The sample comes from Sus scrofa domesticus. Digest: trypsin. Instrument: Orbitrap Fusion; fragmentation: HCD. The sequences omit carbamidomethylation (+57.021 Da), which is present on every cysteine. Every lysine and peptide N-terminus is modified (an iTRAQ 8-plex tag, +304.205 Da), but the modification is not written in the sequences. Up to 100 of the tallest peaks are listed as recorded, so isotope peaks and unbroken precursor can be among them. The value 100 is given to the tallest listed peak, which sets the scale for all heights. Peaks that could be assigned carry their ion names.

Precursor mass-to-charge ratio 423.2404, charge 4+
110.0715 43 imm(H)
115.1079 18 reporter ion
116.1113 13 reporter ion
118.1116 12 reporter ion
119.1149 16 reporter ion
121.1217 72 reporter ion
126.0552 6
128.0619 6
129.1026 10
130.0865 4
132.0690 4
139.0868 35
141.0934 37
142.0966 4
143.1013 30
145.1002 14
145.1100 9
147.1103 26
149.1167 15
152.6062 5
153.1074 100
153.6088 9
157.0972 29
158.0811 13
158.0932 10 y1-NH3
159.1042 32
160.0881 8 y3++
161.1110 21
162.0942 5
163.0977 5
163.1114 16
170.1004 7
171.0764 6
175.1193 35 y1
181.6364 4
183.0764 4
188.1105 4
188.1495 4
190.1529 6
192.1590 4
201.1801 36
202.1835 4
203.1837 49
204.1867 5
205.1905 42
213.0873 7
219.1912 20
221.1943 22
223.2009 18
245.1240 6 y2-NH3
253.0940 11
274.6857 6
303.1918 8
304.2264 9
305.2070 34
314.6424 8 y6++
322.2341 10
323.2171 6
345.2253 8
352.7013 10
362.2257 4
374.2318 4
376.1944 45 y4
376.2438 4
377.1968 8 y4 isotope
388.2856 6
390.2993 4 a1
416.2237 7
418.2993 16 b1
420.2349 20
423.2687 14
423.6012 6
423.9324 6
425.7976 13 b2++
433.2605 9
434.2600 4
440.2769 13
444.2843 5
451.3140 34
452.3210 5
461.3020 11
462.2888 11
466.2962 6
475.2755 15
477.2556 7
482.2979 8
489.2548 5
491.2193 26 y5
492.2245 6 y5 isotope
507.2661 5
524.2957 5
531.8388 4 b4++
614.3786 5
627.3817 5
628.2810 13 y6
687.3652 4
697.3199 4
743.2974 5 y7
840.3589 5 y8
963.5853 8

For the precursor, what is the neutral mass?
1688.932 Da, obtained as 4 × (m/z − 1.00728).

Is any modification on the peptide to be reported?
The answer is no.

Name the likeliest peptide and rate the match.
LKPDHDGGSR 99%

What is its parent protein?
Titin (A0A480SN35), residues 23342 to 23351; the same sequence is also encoded elsewhere (other genes: 18).

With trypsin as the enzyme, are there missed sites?
Zero.